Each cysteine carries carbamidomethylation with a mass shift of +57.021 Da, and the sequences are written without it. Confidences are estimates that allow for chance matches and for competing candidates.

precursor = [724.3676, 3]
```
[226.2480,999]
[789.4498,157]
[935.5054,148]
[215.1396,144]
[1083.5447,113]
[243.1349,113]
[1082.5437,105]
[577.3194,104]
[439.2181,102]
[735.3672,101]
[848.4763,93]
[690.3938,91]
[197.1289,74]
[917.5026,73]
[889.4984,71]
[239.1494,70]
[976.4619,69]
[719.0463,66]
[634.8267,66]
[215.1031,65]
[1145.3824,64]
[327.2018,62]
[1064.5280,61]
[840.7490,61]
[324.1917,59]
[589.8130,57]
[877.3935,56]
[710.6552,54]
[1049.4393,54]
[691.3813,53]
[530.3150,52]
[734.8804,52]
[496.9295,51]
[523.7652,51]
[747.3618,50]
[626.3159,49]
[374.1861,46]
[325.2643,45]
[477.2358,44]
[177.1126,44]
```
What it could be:
* ELVDVEQYLM(ox)SGTLSEITK (90%)
Elemental formula: C94H155N21O35S | Calculated monoisotopic mass: 2170.0715 Da | Explained intensity: 38% | Bonds covered: 7 of 18 | Precursor neutral mass: 2170.081 Da
Peak labels:
- 215.1396: a2
- 243.1349: b2
- 324.1917: b3-H2O
- 439.2181: b4-H2O
- 577.3194: y5
- 589.8130: y11-NH3++
- 690.3938: y6
- 734.8804: y13-H2O++
- 735.3672: y13-NH3++
- 848.4763: y8
- 917.5026: y9-H2O
- 935.5054: y9
- 976.4619: b8
- 1064.5280: y10-H2O
- 1082.5437: y10
- 1083.5447: y10 isotope

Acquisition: The sample derives from Arabidopsis thaliana. Digest: trypsin. Mass spectrometer: Q Exactive. Fragmentation method: HCD.